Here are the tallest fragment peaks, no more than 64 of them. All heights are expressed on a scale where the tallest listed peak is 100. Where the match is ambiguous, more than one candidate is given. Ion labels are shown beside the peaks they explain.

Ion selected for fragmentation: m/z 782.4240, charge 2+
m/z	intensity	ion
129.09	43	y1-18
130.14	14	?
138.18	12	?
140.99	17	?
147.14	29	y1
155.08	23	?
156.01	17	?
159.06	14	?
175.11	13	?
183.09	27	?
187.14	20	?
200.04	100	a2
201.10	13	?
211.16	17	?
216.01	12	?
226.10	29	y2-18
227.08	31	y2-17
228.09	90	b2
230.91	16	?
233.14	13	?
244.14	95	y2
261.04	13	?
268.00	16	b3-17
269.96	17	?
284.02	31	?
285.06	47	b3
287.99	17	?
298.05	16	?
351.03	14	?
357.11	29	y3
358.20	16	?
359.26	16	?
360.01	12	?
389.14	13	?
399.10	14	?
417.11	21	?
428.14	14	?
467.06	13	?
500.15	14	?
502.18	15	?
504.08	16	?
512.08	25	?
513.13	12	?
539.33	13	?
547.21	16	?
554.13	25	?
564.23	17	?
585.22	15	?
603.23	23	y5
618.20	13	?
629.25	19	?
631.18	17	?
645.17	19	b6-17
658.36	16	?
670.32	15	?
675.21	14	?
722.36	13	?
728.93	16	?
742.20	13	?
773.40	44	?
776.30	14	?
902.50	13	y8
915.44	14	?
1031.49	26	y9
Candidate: NLGFTEEGIVFLPK
Conf.: 99%
Mods: none
Molecular formula: C74H114N16O21
Calculated monoisotopic mass: 1562.8344 Da
Mass error: -0.6 ppm
Intensity explained: 41%
Bonds covered: 8 of 13
Precursor neutral mass: 1562.833 Da

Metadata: The proteins were cleaved with trypsin. The data were collected using HCD fragmentation. Low-resolution MS/MS; allow 0.5 m/z on fragment masses.